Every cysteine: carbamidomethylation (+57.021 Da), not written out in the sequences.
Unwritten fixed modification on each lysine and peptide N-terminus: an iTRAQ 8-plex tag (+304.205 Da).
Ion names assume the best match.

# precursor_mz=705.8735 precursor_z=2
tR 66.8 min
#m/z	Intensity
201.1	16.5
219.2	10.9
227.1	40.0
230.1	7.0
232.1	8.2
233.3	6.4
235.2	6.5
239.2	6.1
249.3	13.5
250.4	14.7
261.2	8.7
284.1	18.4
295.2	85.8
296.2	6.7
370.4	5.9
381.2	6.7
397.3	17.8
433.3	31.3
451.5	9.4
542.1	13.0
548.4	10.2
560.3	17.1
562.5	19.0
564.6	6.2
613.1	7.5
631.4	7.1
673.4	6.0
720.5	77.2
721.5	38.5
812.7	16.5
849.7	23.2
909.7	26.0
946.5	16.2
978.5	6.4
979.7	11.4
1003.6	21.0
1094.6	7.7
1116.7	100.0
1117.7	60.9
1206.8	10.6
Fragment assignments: 295.2 y2+ +YL | 978.5 y9+ | 433.3 b1+ +Q | 562.5 b2+ +E | 720.5 b4+ +GT | 946.5 b6+ +PE | 1003.6 b7+ +G | 1116.7 b8+ +L | 673.4 y6-H2O+ | 721.5 b4+ isotope | 1117.7 b8+ isotope
Rank 1: QEGTPEGLYL
Chance of being right: 99%
PTMs: only the fixed ones
Theoretical neutral mass: 1409.7345 Da
Bonds covered: 6 of 9
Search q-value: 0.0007
Protein: 26S proteasome regulatory subunit 4 (Psmc1, P62193)
Position in protein: 431-440
Measured neutral mass: 1409.732 Da

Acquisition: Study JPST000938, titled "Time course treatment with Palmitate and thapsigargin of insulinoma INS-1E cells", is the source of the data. Sample organism: Rattus rattus. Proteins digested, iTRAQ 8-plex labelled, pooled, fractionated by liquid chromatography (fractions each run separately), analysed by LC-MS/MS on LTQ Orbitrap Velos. Experimental condition: material: INS-1E insulinoma cells; strain: INS-1E. Cleavage enzyme: trypsin. MS2 spectra: CID, acquired on LTQ Orbitrap Velos. Fragments were measured at unit resolution, so match them within 0.5 m/z.